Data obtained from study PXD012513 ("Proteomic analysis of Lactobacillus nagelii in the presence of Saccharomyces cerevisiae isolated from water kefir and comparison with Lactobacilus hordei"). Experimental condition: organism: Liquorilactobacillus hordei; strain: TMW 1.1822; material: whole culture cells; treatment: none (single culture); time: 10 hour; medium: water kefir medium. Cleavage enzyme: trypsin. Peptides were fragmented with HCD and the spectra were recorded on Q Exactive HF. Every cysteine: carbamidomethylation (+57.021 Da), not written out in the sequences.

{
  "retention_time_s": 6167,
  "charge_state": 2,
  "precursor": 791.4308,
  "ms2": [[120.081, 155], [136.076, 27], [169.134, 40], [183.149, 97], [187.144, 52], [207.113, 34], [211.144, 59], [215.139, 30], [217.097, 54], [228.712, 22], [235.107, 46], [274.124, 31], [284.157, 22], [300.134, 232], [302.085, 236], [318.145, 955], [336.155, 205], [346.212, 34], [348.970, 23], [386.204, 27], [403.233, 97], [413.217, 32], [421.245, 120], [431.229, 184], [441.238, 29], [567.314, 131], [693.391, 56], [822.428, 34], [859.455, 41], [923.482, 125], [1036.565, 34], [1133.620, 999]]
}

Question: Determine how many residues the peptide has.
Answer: Number of residues: 14.

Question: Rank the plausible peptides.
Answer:
  FSTLPLTEFSLAQK | confident, 99%

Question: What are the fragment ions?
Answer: 346.21 (y3); 693.39 (y6); 822.43 (y7); 923.48 (y8); 1036.57 (y9); 1133.62 (y10); 567.31 (y10^2+); 235.11 (b2); 336.16 (b3); 217.10 (b2-H2O); 318.15 (b3-H2O); 431.23 (b4-H2O); 207.11 (a2); 183.15 (internal LP-CO); 187.14 (internal TL-CO); 211.14 (internal LP); 215.14 (internal TL); 120.08 (F immonium)